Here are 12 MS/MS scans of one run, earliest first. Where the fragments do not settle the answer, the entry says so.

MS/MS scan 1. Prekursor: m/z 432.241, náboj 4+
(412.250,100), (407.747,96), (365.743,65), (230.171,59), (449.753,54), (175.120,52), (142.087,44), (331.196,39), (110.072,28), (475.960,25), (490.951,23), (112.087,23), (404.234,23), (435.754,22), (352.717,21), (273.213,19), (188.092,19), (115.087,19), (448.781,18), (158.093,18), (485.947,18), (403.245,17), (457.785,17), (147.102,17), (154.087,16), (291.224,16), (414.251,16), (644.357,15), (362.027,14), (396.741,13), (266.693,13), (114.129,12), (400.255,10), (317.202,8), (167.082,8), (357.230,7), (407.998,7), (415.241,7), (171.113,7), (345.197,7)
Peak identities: {"175.120": "y1", "266.693": "y2^2", "365.743": "y4^2", "317.202": "b1", "404.234": "b2", "331.196": "b4^2", "415.241": "b6^2", "158.093": "y1-17", "357.230": "y4-17^2", "400.255": "y5-98^2", "448.781": "y6-98^2", "644.357": "b4-17", "449.753": "b7-98^2", "407.747": "prec-98^4", "112.087": "Imm-R-17", "230.171": "intact tag", "407.998": "prec-98^4 iso1"}
Best match: [+229.1629]-SSTRAPS[+79.9663]PTK[+229.1629]R (99%)
Bond coverage: 7 of 10; Taxon: Mus musculus

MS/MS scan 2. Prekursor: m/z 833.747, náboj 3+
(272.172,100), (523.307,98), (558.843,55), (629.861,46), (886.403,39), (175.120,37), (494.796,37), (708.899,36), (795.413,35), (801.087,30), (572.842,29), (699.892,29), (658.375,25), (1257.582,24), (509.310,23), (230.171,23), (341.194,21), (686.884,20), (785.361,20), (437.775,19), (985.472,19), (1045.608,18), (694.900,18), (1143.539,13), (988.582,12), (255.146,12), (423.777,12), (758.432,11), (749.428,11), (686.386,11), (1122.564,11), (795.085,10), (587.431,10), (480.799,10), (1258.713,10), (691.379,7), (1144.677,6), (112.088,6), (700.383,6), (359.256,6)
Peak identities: {"175.120": "y1", "272.172": "y2", "587.431": "b1", "437.775": "b4^2", "988.582": "b5", "494.796": "b5^2", "1045.608": "b6", "523.307": "b6^2", "1144.677": "b7", "572.842": "b7^2", "1258.713": "b8", "629.861": "b8^2", "658.375": "b9^2", "708.899": "b10^2", "758.432": "b11^2", "255.146": "y2-17", "341.194": "y3-98", "785.361": "y8-98", "886.403": "y9-98", "985.472": "y10-98", "1143.539": "y12-98", "1257.582": "y13-98", "699.892": "b10-18^2", "700.383": "b10-17^2", "749.428": "b11-18^2", "801.087": "prec-98^3", "112.088": "Imm-R-17", "230.171": "intact tag"}
Best match: [+229.1629]-K[+229.1629]GTENGVNGTVTSNGADS[+79.9663]PR (99%)
Bond coverage: 11 of 19; Taxon: Mus musculus

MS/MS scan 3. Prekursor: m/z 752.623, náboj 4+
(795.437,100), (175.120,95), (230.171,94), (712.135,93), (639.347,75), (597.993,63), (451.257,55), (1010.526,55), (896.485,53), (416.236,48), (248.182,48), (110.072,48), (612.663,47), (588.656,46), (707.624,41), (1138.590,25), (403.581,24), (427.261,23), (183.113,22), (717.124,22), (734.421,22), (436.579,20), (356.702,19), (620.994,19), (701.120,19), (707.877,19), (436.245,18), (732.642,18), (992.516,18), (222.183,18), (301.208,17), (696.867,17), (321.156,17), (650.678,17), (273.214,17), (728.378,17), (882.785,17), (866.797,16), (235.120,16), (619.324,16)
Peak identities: {"175.120": "y1", "639.347": "y5", "795.437": "y7", "896.485": "y8", "1010.526": "y9", "1138.590": "y10", "416.236": "b2", "321.156": "y2-17", "992.516": "y9-18", "110.072": "Imm-H", "230.171": "intact tag"}
Best match: [+229.1629]-GEHTS[+79.9663]RK[+229.1629]DTM[+15.9949]TAQNTGVSTLYR (30%); or [+229.1629]-GEHT[+79.9663]SRK[+229.1629]DTM[+15.9949]TAQNTGVSTLYR (25%); or [+229.1629]-GEHTSRK[+229.1629]DT[+79.9663]M[+15.9949]TAQNTGVSTLYR (20%); or [+229.1629]-GEHTSRK[+229.1629]DTM[+15.9949]T[+79.9663]AQNTGVSTLYR (15%)
The site of the modification is ambiguous.
Taxon: Mus musculus

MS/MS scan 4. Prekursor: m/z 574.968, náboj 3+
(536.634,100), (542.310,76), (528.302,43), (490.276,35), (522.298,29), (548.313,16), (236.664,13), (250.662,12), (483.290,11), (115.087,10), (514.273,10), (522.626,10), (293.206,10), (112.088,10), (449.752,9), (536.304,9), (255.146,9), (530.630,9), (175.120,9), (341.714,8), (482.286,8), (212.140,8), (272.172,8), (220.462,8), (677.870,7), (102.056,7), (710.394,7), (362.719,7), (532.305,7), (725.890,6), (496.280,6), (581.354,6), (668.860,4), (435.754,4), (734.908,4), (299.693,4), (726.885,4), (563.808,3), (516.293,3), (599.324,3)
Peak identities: {"175.120": "y1", "272.172": "y2", "299.693": "y5^2", "250.662": "b2^2", "255.146": "y2-17", "482.286": "y4-17", "581.354": "y5-17", "710.394": "y6-17", "483.290": "b2-17", "341.714": "b4-98^2", "449.752": "b6-98^2", "514.273": "b7-98^2", "563.808": "b8-98^2", "599.324": "b9-98^2", "725.890": "b11-98^2", "542.310": "prec-98^3", "102.056": "Imm-E", "112.088": "Imm-R-17"}
Best match: [+229.1629]-RNLS[+79.9663]SEEVARPR (90%); or [+229.1629]-RNLSS[+79.9663]EEVARPR (10%)
The site of the modification is ambiguous.
Bond coverage: 4 of 11; Taxon: Mus musculus

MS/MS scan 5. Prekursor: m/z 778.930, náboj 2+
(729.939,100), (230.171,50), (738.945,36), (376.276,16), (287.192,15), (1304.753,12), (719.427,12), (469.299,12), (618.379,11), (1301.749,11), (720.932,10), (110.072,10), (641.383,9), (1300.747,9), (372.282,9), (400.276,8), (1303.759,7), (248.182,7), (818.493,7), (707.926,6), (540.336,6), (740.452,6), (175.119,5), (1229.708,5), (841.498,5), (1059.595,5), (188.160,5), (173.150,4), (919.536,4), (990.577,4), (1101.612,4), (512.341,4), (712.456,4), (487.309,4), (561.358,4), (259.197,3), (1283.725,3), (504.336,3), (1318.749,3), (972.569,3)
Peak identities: {"376.276": "y1", "504.336": "y2", "561.358": "y3", "618.379": "y4", "719.427": "y5", "818.493": "y6", "919.536": "y7", "990.577": "y8", "287.192": "b1", "400.276": "b2", "487.309": "y2-17", "972.569": "y8-18", "1059.595": "y9-98", "469.299": "b3-98", "540.336": "b4-98", "641.383": "b5-98", "740.452": "b6-98", "841.498": "b7-98", "259.197": "a1", "372.282": "a2", "729.939": "prec-98^2", "230.171": "intact tag"}
Best match: [+229.1629]-GLS[+79.9663]ATVTGGQK[+229.1629] (99%)
Bond coverage: 10 of 10; Taxon: Mus musculus

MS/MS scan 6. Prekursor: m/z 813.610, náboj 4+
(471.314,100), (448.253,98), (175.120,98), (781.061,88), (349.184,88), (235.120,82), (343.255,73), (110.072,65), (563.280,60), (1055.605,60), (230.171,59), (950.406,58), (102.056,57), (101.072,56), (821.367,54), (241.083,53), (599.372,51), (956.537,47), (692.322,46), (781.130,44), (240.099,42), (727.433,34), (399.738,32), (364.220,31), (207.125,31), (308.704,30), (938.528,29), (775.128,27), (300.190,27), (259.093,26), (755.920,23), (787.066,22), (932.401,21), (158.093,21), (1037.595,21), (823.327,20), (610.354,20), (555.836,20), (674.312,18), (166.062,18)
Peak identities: {"175.120": "y1", "349.184": "y3", "448.253": "y4", "563.280": "y5", "692.322": "y6", "821.367": "y7", "950.406": "y8", "343.255": "b1", "471.314": "b2", "599.372": "b3", "727.433": "b4", "956.537": "b7", "1055.605": "b8", "158.093": "y1-17", "674.312": "y6-18", "932.401": "y8-18", "938.528": "b7-18", "1037.595": "b8-18", "207.125": "internal PH-28", "235.120": "internal PH", "241.083": "internal EE-18", "259.093": "internal EE", "101.072": "Imm-Q", "102.056": "Imm-E", "110.072": "Imm-H", "230.171": "intact tag"}
Best match: [+229.1629]-IQQQAGTVPHS[+79.9663]QEEDSQEEEEDVSSR (55%); or [+229.1629]-IQQQAGTVPHSQEEDS[+79.9663]QEEEEDVSSR (40%)
The site of the modification is ambiguous.
Taxon: Mus musculus

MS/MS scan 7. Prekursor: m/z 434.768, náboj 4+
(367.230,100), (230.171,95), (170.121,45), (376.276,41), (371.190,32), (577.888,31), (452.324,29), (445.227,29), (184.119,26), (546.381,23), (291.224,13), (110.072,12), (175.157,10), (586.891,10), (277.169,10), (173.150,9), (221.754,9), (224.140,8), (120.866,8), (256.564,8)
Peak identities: {"376.276": "y1", "546.381": "y3", "452.324": "y4^2", "367.230": "b1", "184.119": "b1^2", "277.169": "b3^2", "586.891": "y7-98^2", "110.072": "Imm-H", "230.171": "intact tag"}
Best match: [+229.1629]-HVSS[+79.9663]LK[+229.1629]GIK[+229.1629] (70%); or [+229.1629]-HVS[+79.9663]SLK[+229.1629]GIK[+229.1629] (25%)
The site of the modification is ambiguous.
Taxon: Mus musculus

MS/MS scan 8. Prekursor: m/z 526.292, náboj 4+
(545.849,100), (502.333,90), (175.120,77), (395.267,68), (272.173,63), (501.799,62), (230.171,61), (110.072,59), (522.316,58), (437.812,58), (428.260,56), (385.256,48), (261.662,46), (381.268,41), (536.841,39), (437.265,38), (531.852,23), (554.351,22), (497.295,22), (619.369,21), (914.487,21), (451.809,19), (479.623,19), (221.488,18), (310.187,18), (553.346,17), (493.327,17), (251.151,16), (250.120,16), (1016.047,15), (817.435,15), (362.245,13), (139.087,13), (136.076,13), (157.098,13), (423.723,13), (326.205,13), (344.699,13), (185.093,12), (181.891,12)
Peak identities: {"175.120": "y1", "272.173": "y2", "385.256": "y3", "522.316": "y4", "261.662": "y4^2", "619.369": "y5", "310.187": "y5^2", "395.267": "b3^2", "451.809": "b4^2", "502.333": "b5^2", "545.849": "b6^2", "344.699": "y6-98^2", "817.435": "y7-98", "914.487": "y8-98", "493.327": "b5-18^2", "536.841": "b6-18^2", "501.799": "prec-98^4", "157.098": "internal SP-28", "185.093": "internal SP", "251.151": "internal HL", "110.072": "Imm-H", "230.171": "intact tag"}
Best match: [+229.1629]-K[+229.1629]TTITSPES[+79.9663]PHLPR (99%)
Bond coverage: 9 of 13; Taxon: Mus musculus

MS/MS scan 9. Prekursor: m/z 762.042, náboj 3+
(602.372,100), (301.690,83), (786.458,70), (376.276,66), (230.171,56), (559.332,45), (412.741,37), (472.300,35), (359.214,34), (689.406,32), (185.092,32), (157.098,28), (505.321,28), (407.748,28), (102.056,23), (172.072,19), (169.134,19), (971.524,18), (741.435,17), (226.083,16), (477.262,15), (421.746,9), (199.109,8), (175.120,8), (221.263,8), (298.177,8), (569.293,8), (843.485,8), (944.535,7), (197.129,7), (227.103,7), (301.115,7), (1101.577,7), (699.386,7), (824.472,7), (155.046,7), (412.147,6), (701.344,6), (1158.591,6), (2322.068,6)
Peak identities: {"376.276": "y1", "505.321": "y2", "602.372": "y3", "301.690": "y3^2", "689.406": "y4", "786.458": "y5", "359.214": "b1", "472.300": "b2", "559.332": "b3", "741.435": "b5-98", "971.524": "b7-98", "157.098": "internal PS-28", "172.072": "internal GN", "185.092": "internal PS", "199.109": "internal EP-28", "227.103": "internal EP", "301.115": "internal EGN", "102.056": "Imm-E", "230.171": "intact tag"}
Best match: [+229.1629]-ELSLS[+79.9663]TEEGNEPSPEK[+229.1629] (85%); or [+229.1629]-ELSLST[+79.9663]EEGNEPSPEK[+229.1629] (15%)
The site of the modification is ambiguous.
Bond coverage: 8 of 15; Taxon: Mus musculus

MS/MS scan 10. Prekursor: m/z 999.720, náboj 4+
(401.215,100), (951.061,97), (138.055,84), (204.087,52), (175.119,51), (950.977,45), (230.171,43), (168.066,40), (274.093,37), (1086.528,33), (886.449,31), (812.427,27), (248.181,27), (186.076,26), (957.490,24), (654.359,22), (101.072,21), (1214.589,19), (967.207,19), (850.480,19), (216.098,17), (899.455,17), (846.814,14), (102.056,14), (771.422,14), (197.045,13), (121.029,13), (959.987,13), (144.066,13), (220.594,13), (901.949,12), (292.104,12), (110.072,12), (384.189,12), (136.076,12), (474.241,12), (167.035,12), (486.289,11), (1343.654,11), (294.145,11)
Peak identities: {"175.119": "y1", "401.215": "y3", "812.427": "y7", "899.455": "y8", "1343.654": "y12", "486.289": "b2", "771.422": "b5", "886.449": "b6", "957.490": "b7", "1086.528": "b8", "1214.589": "b9", "384.189": "y3-17", "101.072": "Imm-Q", "102.056": "Imm-E", "230.171": "intact tag"}
Best match: [+229.1629]-QQGLDDAEQGS[+79.9663]LSDDAASVSQIQSQTQSPQSVPER (25%); or [+229.1629]-QQGLDDAEQGSLSDDAASVS[+79.9663]QIQSQTQSPQSVPER (20%); or [+229.1629]-QQGLDDAEQGSLSDDAAS[+79.9663]VSQIQSQTQSPQSVPER (20%); or [+229.1629]-QQGLDDAEQGSLS[+79.9663]DDAASVSQIQSQTQSPQSVPER (15%)
The site of the modification is ambiguous.

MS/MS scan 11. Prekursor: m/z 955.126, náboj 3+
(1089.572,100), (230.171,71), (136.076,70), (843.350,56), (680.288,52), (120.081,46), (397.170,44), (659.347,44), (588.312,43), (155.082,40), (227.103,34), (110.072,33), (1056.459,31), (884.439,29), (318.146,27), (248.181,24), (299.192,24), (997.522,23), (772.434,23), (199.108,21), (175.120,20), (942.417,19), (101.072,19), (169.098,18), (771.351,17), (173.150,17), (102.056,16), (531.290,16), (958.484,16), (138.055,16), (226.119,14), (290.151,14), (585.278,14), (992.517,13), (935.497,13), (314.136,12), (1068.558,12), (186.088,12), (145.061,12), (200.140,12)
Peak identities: {"175.120": "y1", "531.290": "y5", "588.312": "y6", "659.347": "y7", "772.434": "y8", "935.497": "y9", "992.517": "y10", "1089.572": "y11", "397.170": "b1", "680.288": "b4", "843.350": "b5", "942.417": "b6", "1056.459": "b7", "958.484": "b7-98", "145.061": "internal GS", "155.082": "internal PG", "169.098": "internal PA", "186.088": "internal GQ", "226.119": "internal QP", "318.146": "internal PGY", "101.072": "Imm-Q", "102.056": "Imm-E", "120.081": "Imm-F", "136.076": "Imm-Y", "230.171": "intact tag"}
Best match: [+229.1629]-S[+79.9663]PGEYVNIEFGSGQPGYLAGPATSR (99%)
Bond coverage: 13 of 24; Taxon: Mus musculus

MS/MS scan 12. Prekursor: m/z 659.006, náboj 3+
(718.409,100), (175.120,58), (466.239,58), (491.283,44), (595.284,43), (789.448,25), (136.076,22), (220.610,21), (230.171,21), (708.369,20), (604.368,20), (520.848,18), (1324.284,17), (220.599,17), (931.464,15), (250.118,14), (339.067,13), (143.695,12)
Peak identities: {"175.120": "y1", "466.239": "y3", "595.284": "y4", "708.369": "y5", "491.283": "b2", "604.368": "b3", "718.409": "b4", "789.448": "b5", "136.076": "Imm-Y", "230.171": "intact tag"}
Best match: [+229.1629]-NFLNALTS[+79.9663]PIEYQR (80%); or [+229.1629]-NFLNALT[+79.9663]SPIEYQR (15%)
The site of the modification is ambiguous.
Taxon: Mus musculus

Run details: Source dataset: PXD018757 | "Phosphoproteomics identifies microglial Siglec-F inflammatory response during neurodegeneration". Sample origin: Mus musculus. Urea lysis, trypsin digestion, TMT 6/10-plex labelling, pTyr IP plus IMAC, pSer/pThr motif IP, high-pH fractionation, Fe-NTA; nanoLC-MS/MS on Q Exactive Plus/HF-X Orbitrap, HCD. Sample details: method: TMT labelled, phosphopeptide enrichment, LC-MS/MS. The protein sample was treated with trypsin for digestion. For these spectra the fragmentation method was HCD.